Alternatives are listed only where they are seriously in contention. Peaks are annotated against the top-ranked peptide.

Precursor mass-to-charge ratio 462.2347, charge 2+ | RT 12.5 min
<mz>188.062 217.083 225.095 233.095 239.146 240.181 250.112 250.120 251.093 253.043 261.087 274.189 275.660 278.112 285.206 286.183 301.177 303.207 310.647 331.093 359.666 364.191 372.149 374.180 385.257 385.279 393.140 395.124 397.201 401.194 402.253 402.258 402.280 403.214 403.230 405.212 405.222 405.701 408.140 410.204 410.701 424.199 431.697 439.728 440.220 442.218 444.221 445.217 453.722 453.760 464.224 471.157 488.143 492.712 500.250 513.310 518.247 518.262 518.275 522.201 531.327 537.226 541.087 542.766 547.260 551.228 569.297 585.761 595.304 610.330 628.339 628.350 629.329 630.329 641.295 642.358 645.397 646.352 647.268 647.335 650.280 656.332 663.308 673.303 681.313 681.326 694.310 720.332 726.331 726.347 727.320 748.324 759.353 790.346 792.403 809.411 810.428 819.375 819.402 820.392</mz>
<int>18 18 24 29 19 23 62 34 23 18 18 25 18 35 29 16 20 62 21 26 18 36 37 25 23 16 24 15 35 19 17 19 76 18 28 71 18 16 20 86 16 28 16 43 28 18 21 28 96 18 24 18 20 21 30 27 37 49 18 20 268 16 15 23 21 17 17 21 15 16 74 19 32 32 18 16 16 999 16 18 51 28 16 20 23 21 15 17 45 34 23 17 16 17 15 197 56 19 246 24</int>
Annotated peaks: 402.280 (y3) | 531.327 (y4) | 646.352 (y5) | 809.411 (y6) | 405.212 (y6++) | 278.112 (b2) | 393.140 (b3) | 285.206 (y2-H2O) | 286.183 (y2-NH3) | 385.257 (y3-NH3) | 513.310 (y4-H2O) | 628.339 (y5-H2O) | 629.329 (y5-NH3) | 792.403 (y6-NH3) | 261.087 (b2-NH3) | 759.353 (b6-H2O) | 250.120 (a2) | 453.722 (parent-NH3++) | 408.140 (int YDE) | 500.250 (int DEVR)
Rank 1: NYDEVRK
Confidence: 85%
Modified residues: none
Bonds covered: 4 of 6
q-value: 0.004
Neutral mass: 922.455 Da
Order not fixed by the main ion series: V5-K7

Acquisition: Species: Candidatus Lokiarchaeum ossiferum. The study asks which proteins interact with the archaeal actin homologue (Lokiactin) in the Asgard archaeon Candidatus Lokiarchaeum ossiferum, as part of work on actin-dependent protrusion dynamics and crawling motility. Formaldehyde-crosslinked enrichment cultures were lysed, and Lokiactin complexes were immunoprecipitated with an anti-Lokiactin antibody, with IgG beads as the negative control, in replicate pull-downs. Recorded for this sample: material: formaldehyde-crosslinked cell lysate; treatment: IgG beads (control); extract: immunoprecipitation, on-bead digest. Protein digestion was performed with trypsin. MS instrument: timsTOF HT.